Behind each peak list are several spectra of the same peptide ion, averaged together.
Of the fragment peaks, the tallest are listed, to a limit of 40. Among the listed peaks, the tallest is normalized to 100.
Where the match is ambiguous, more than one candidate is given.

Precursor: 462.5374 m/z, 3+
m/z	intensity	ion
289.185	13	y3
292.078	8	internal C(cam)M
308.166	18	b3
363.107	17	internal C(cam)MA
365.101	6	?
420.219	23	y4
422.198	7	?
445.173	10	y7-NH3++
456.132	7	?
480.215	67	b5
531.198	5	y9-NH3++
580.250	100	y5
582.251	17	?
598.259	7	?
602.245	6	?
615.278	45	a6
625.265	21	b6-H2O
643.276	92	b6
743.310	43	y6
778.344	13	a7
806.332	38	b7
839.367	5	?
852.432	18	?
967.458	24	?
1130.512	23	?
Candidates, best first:
1) GHLGDYYC(cam)MAAK	0.99
Mods: carbamidomethylation on C8
Calculated mass: 1384.5904 Da
Intensity explained: 81%
Residues the ladder does not order: G1-L3, G4-D5, A10-K12

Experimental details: Origin (species): Zea mays. Peptides were fragmented with CID.